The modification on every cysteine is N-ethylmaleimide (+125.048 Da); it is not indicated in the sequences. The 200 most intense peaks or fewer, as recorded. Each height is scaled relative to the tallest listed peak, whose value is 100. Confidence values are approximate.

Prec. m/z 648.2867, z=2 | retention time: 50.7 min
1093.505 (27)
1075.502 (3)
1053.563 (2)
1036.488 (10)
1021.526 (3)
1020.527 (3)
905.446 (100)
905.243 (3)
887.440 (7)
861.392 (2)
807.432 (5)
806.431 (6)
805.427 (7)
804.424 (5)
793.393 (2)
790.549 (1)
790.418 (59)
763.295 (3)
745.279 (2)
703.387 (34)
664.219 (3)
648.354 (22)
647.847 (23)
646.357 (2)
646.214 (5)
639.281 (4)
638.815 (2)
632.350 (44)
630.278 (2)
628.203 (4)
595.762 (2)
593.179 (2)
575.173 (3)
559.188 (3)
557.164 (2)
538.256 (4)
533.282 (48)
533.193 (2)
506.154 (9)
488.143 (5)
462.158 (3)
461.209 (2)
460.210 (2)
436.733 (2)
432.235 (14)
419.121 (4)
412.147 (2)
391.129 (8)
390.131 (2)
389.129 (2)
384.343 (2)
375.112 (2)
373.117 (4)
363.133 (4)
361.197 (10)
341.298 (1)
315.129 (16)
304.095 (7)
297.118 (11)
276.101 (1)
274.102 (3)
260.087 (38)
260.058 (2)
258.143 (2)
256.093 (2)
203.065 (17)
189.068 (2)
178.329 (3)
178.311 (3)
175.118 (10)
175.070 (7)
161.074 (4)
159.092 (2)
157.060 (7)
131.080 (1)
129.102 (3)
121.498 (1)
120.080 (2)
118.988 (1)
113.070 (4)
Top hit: SDGMDSAVTAWR
Estimated confidence: 0.99
Modified residues: none | Theoretical neutral mass: 1294.5612 Da | Mass error: -1.8 ppm | Share of listed intensity explained: 74% | Bonds covered: 10 of 11 | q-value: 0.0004 | Order not fixed by the main ion series: S1-D2
Peak identities: 159.092 Imm-W; 161.074 GM-CO internal; 175.070 a2; 175.118 y1; 189.068 GM internal; 203.065 b2; 256.093 DSA-H2O internal; 258.143 SAV internal; 260.087 b3; 274.102 DSA internal; 304.095 DGM internal; 361.197 y2; 363.133 a4; 373.117 b4-H2O; 391.129 b4; 419.121 DGMD internal; 432.235 y3; 488.143 b5-H2O; 506.154 b5; 533.282 y4; 538.256 y10-H2O^2+; 575.173 b6-H2O; 593.179 b6; 595.762 y11-H2O^2+; 632.350 y5; 639.281 prec-H2O^2+; 646.214 b7-H2O; 664.219 b7; 703.387 y6; 745.279 b8-H2O; 763.295 b8; 790.418 y7; 887.440 y8-H2O; 905.446 y8; 1036.488 y9; 1075.502 y10-H2O; 1093.505 y10

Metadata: The study covers Yarrowia lipolytica and Rhodotorula toruloides. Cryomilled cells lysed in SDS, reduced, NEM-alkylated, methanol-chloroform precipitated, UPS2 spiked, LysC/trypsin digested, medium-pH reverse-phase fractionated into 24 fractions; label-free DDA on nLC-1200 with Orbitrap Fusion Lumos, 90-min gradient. The sample: strain: IFO0880; material: cells; method: label-free data-dependent acquisition, Orbitrap Fusion Lumos. For digestion, trypsin was used. MS/MS fragmentation: HCD.